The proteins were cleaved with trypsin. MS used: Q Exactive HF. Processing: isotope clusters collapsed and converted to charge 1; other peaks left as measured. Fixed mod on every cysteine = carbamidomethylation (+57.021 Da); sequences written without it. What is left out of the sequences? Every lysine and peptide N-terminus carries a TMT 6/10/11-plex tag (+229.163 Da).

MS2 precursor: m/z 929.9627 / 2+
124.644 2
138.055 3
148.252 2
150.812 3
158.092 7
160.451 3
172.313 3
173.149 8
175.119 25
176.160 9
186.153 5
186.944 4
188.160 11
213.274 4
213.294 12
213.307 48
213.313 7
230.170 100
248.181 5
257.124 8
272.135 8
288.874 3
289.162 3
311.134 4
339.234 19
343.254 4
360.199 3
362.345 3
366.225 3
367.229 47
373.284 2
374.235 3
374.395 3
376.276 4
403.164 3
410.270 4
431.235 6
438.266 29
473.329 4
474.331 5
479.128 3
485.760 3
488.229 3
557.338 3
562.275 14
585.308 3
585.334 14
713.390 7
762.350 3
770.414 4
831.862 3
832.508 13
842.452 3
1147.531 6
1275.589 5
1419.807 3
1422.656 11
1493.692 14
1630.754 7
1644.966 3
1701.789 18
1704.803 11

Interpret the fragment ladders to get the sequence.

The precursor sits at m/z 929.9627 with charge 2+, so the neutral mass is 1857.911 Da.

The y ladder begins at 19.018 (water plus a proton) and is read from the C-terminus:
y1 175.119: +156.101 = R
y2 289.162: +114.043 = N
y3 360.199: +71.037 = A
y4 431.235: +71.036 = A
y5 562.275: +131.040 = M
y7 762.350: +200.075 = maybe A + E; order not shown
From the final y ion to the full peptide (MH+): 1096.57 = a stretch that the mass alone does not identify

Series: b; read from: N-terminus; start: a proton (1.007):
b1 367.229: +366.222 = H with the terminal +229.16
b2 438.266: +71.037 = A
b3 585.334: +147.068 = F
b4 713.390: +128.056 = Q
b5 770.414: +57.024 = G

b 770.414 plus y 762.350 differs from the neutral mass plus two protons by 327.16 = a stretch that the mass alone does not identify

From these steps alone: HAFQG[327.16][200.075]MAANR.

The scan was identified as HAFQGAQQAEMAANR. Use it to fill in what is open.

AQQ weighs 327.154, for the gap of 327.16.
AE weighs 200.080, for the gap of 200.075.
The peptide's calculated mass is 1857.911 Da.

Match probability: 0.99
Peak labels: 230.170 cleaved tag, 367.229 b1, 438.266 b2, 175.119 y1, 339.234 a1, 562.275 y5, 585.334 b3, 272.135 y2-17, 257.124 internal QGA, 158.092 y1-17, 713.390 b4, 431.235 y4, 770.414 b5, 410.270 a2, 557.338 a3, 289.162 y2, 762.350 y7, 360.199 y3, 403.164 internal AEMA